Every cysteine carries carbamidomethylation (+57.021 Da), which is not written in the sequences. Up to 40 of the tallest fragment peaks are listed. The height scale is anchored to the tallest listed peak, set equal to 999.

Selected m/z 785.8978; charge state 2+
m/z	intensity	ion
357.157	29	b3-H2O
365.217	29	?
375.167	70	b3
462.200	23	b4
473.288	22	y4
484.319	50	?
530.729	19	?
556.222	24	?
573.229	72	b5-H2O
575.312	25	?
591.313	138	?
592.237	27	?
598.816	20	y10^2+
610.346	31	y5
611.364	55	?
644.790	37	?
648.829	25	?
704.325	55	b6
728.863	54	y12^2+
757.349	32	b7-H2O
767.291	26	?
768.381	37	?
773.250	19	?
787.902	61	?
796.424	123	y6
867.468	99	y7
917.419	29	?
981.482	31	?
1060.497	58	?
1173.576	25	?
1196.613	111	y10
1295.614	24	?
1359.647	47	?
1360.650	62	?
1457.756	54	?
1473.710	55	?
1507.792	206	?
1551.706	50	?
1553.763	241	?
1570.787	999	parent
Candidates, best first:
1. NPYSEIAWHQLGR | 0.99
Modified residues: none
Calculated monoisotopic mass: 1569.7688 Da
Precursor mass error: +7.8 ppm
Share of listed intensity explained: 54%
Bonds covered: 7 of 12
Probably mixed in: VLADLAM(+15.99)NHPEAFK/2 at m/z 786.40, with y3 365.217, y5 591.313, b9 981.482, y9 1060.497, y10 1173.576, y12 1359.647

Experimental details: The biological source of the sample is Flavobacterium johnsoniae. Digestion was done with trypsin. The measurements were made on timsTOF Pro.